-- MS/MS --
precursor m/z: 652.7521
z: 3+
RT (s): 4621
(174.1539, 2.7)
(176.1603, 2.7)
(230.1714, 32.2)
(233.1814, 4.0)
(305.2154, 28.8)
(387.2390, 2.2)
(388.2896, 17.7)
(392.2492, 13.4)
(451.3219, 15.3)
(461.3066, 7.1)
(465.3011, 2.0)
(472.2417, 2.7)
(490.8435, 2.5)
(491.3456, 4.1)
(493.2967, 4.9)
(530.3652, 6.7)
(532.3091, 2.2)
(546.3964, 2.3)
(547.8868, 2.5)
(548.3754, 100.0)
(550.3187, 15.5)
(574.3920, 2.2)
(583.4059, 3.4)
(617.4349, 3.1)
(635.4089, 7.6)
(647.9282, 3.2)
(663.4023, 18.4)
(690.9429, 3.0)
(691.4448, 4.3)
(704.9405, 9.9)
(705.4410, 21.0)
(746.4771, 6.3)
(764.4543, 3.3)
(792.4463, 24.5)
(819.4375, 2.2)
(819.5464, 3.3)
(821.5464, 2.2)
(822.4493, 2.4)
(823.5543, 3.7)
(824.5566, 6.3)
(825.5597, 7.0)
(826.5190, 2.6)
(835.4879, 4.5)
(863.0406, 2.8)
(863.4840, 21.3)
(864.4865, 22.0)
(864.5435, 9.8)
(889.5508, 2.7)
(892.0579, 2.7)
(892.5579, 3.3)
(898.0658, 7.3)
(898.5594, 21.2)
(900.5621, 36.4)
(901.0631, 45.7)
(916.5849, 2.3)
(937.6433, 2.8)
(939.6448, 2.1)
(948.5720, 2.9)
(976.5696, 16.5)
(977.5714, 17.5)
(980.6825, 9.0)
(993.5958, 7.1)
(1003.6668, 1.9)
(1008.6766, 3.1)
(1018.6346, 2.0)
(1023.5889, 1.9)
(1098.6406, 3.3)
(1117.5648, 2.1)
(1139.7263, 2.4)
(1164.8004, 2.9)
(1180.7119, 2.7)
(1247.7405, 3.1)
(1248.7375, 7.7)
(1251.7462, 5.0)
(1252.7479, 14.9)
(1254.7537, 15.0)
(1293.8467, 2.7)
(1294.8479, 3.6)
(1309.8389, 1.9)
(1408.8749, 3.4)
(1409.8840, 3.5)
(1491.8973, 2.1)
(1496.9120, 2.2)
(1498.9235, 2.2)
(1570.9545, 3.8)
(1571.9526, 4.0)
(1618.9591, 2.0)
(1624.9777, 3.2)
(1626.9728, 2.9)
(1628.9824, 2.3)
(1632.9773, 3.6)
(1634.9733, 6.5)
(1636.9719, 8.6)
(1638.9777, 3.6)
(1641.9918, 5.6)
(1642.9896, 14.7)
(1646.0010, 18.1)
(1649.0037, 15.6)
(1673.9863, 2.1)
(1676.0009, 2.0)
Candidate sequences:
  (+304.21)-STGIEAIK(+304.21)PK(+304.21) (near certain)
Monoisotopic mass: 1955.2237 Da
Bonds covered: 9 of 9
Species: Mus musculus
Observed mass: 1955.234 Da
Residues whose order the peaks leave open: none
Ions assigned: 305.2154: tag ion; 392.2492: b1; 451.3219: y1; 465.3011: a2; 490.8435: y3²⁺; 493.2967: b2; 530.3652: y2-H2O; 532.3091: b3-H2O; 548.3754: y2; 550.3187: b3; 574.3920: y5-NH3²⁺; 617.4349: int(AIK(+304.21)); 635.4089: a4; 663.4023: b4; 704.9405: b8²⁺; 746.4771: int(EAIK(+304.21)); 764.4543: a5; 792.4463: b5; 835.4879: a6; 863.4840: b6; 864.4865: b6 iso1; 948.5720: a7; 976.5696: b7; 977.5714: b7 iso1; 980.6825: y3; 1164.8004: y5; 1293.8467: y6; 1294.8479: y6 iso1; 1408.8749: b8; 1409.8840: b8 iso1

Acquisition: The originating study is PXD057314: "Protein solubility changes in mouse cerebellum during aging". This sample is of Mus musculus origin. Recorded for this sample: run type: fraction series; material: cerebellum; fraction: 20. Proteins were cut into peptides with trypsin. Run on Orbitrap Exploris 480, fragmented with HCD.